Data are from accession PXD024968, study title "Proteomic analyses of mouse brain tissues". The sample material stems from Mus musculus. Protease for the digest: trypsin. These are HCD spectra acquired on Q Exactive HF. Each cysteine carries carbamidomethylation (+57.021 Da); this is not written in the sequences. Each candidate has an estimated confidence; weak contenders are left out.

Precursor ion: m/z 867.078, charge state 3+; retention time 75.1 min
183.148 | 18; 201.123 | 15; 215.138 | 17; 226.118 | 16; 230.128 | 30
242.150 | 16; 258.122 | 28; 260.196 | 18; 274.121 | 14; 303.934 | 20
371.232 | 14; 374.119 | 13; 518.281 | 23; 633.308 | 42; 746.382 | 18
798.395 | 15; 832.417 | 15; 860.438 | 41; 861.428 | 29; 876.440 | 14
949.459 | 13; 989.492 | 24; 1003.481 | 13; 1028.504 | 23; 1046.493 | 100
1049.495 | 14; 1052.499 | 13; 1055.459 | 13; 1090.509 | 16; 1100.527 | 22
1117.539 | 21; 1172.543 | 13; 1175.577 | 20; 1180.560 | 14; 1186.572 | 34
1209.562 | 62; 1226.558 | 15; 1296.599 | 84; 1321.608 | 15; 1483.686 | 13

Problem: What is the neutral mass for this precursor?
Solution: That works out to 2598.212 Da: (m/z − 1.00728) × 3.

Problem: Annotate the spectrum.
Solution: 230.13 a2; 242.15 internal IQ; 258.12 b2; 260.20 y2; 274.12 internal WS; 371.23 y3-H2O; 374.12 internal DEE; 518.28 y4; 633.31 y5; 746.38 y6; 860.44 y7; 989.49 y8; 1003.48 b8; 1028.50 y9-H2O; 1046.49 y9; 1100.53 b9-NH3; 1117.54 b9; 1209.56 y10; 1296.60 y11

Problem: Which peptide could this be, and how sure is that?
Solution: WAFDKIQNNWSYGENIDEELK - firm